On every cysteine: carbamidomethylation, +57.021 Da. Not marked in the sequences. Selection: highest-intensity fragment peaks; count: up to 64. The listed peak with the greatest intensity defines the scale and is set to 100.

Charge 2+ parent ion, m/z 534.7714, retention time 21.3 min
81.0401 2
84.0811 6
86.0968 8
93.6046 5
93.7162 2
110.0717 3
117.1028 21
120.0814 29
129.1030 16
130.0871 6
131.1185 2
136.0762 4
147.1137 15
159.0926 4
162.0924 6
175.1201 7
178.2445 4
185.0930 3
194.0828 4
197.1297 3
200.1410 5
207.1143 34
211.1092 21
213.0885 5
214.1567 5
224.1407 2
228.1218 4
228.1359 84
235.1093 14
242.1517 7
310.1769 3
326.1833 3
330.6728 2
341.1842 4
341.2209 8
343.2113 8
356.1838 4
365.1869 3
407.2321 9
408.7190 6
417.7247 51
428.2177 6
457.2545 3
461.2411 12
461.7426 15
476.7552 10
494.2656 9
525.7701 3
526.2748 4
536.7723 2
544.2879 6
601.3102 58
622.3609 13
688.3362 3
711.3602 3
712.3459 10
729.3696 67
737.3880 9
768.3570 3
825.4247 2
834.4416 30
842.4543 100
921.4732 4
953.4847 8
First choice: FSPDKSPYK - firm
Modifications: none
Cleavages seen: 8 of 8
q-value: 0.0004
Annotation:
81.0401 2 none
84.0811 6 K-NH3 immonium
86.0968 8 none
93.6046 5 none
93.7162 2 none
110.0717 3 none
117.1028 21 none
120.0814 29 F immonium
129.1030 16 y1-H2O
130.0871 6 y1-NH3
131.1185 2 none
136.0762 4 Y immonium
147.1137 15 y1
159.0926 4 none
162.0924 6 none
175.1201 7 none
178.2445 4 none
185.0930 3 none
194.0828 4 none
197.1297 3 none
200.1410 5 none
207.1143 34 a2
211.1092 21 none
213.0885 5 none
214.1567 5 none
224.1407 2 none
228.1218 4 none
228.1359 84 none
235.1093 14 b2
242.1517 7 none
310.1769 3 y2
326.1833 3 none
330.6728 2 none
341.1842 4 internal-PDK
341.2209 8 none
343.2113 8 none
356.1838 4 none
365.1869 3 none
407.2321 9 y3
408.7190 6 y7-H2O(2+)
417.7247 51 y7(2+)
428.2177 6 internal-SPDK
457.2545 3 none
461.2411 12 y8(2+)
461.7426 15 none
476.7552 10 none
494.2656 9 y4
525.7701 3 p-H2O(2+)
526.2748 4 none
536.7723 2 none
544.2879 6 none
601.3102 58 none
622.3609 13 y5
688.3362 3 internal-PDKSPY
711.3602 3 none
712.3459 10 none
729.3696 67 none
737.3880 9 y6
768.3570 3 none
825.4247 2 none
834.4416 30 y7
842.4543 100 none
921.4732 4 y8
953.4847 8 none

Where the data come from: The sample is from Prevotella intermedia ATCC 25611 = DSM 20706. Experimental condition: strain: ATCC 25611. The proteins underwent trypsin digestion. Mass spectrometer: Orbitrap Fusion Lumos. Fragmentation method: HCD.